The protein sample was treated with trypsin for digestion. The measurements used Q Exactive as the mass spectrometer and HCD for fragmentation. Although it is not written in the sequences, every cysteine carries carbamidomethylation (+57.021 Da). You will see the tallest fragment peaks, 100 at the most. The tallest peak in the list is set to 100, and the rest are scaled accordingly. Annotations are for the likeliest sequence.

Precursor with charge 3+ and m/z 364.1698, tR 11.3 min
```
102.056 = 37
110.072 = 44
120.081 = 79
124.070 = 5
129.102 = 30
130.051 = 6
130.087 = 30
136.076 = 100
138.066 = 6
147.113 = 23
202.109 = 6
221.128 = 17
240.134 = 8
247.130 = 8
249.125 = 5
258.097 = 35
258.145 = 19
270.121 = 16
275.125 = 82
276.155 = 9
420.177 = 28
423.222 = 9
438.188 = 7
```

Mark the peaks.
147.113 is y1, 276.155 is y2, 423.222 is y3, 275.125 is b2, 138.066 is b2(2+), 438.188 is b3, 129.102 is y1-H2O, 130.087 is y1-NH3, 258.145 is y2-H2O, 420.177 is b3-H2O, 247.130 is a2, 221.128 is int TF-CO, 249.125 is int TF, 102.056 is E immonium, 110.072 is H immonium, 120.081 is F immonium, 136.076 is Y immonium

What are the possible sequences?
HHYETFEK
Estimated confidence: 99%

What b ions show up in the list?
b2 and b3.

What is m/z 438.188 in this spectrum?
The ion observed at m/z 438.188 is b3. It represents the first 3 residues (HHY), charge 1+.

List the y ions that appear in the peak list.
y1, y2 and y3.